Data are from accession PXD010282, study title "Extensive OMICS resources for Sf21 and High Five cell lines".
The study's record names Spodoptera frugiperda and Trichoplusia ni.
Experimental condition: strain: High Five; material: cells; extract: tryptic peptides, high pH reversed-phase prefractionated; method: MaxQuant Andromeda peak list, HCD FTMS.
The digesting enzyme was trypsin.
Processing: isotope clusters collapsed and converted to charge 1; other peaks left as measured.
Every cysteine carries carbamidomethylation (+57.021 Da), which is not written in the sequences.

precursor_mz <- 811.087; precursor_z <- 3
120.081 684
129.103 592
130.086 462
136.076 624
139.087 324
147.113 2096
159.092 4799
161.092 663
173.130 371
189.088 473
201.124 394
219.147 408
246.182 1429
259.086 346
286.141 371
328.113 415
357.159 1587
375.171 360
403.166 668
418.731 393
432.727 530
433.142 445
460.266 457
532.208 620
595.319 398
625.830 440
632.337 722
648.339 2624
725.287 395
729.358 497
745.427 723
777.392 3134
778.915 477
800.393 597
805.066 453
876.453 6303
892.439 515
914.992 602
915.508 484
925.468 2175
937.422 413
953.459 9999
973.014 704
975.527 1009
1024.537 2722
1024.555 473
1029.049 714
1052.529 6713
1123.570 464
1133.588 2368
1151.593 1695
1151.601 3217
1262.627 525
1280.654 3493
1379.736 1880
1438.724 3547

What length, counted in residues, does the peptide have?
22 residues long.

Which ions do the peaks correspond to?
953.459 b8, 1052.529 b9, 876.453 y8, 159.092 immonium W, 1438.724 b13-H2O, 1280.654 y12, 777.392 y7, 1024.537 a9, 648.339 y6, 1133.588 y11, 925.468 a8, 147.113 y1, 1379.736 y13, 1151.593 b10, 357.159 b3-H2O, 246.182 y2, 975.527 y9, 1029.049 y19^2+, 120.081 immonium F, 403.166 int(GMDV), 161.092 a2, 914.992 y17^2+, 129.103 y1-H2O, 189.088 b2, 130.086 y1-NH3, 433.142 int(EGMD), 201.124 int(TV), 173.130 y3^2+, 286.141 int(LDG), 375.171 b3

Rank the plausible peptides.
1. TSWLDGRHVVFGTVVEGMDVVK - 99%

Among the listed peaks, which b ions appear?
b2, b3, b8, b9 and b10.

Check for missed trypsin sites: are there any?
1 (after R7).

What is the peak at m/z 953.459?
The annotation at m/z 953.459 is b8, which stands for the first 8 residues (TSWLDGRH), charge 1+.